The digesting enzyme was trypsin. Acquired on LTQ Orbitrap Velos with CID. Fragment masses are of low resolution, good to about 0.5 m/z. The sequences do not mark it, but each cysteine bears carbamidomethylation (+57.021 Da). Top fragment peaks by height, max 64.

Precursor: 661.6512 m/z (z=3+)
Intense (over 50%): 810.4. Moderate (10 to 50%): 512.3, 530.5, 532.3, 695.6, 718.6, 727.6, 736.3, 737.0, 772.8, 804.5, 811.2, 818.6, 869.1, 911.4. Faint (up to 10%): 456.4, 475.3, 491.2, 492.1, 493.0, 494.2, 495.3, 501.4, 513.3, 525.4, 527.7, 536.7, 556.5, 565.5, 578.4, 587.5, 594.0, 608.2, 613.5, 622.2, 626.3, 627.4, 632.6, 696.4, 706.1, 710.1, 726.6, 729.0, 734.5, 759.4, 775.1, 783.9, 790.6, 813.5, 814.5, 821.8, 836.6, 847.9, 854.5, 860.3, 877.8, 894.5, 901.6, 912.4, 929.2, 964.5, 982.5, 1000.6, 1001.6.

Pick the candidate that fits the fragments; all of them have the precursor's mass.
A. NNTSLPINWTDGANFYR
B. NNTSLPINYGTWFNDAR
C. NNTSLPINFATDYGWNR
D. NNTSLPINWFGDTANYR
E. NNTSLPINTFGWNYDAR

Answer C: NNTSLPINFATDYGWNR. b and y ions that find a matching peak: 8 for A, 9 for B, 17 for C, 8 for D and 8 for E.

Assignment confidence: very high, 99%
Peak labels: y3 = 475.3 | y4 = 532.3 | y6 = 810.4 | y7 = 911.4 | y8 = 982.5 | y12++ = 727.6 | y13++ = 783.9 | b8 = 854.5 | b9 = 1001.6 | y12-H2O++ = 718.6 | y14-H2O++ = 818.6 | y15-H2O++ = 869.1 | b5-H2O = 512.3 | y7 M+1 = 912.4